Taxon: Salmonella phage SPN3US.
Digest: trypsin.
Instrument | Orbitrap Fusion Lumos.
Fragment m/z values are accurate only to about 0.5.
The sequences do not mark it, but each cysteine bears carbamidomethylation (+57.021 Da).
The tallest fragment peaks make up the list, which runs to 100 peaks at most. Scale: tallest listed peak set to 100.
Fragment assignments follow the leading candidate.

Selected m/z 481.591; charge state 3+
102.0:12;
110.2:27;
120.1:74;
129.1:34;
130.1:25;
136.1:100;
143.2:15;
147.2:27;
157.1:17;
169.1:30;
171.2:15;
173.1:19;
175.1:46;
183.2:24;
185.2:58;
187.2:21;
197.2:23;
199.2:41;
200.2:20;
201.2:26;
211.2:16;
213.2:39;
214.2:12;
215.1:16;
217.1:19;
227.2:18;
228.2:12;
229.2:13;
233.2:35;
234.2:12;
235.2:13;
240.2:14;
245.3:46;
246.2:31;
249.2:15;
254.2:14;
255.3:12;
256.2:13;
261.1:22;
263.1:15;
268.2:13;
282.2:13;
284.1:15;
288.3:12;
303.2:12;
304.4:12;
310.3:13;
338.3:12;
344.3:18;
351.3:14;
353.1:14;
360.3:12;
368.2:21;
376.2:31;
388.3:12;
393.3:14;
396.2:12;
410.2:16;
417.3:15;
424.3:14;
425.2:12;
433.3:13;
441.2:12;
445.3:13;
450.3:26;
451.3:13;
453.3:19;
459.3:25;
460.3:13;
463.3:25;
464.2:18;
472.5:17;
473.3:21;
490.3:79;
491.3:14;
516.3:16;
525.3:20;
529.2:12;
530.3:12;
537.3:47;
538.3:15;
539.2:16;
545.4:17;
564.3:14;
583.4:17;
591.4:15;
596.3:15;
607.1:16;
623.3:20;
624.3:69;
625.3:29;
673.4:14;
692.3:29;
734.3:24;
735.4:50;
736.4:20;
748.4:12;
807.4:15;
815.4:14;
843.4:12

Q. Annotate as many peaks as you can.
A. 147.2 = y1 +K, 246.2 = y2 +V, 393.3 = y3 +F, 490.3 = y4 +P, 591.4 = y5 +T, 692.3 = y6 +T, 807.4 = y7 +D, 213.2 = b2 +IV, 129.1 = y1-H2O, 185.2 = a2, 376.2 = b3 or b6(2+), 120.1 = immonium F, 136.1 = immonium Y, 491.3 = y4 13C

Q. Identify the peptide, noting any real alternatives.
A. IVYPYDTTPFVK (0.99)

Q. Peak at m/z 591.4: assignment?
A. The annotation at m/z 591.4 is y5, which stands for the last 5 residues (TPFVK), charge 1+.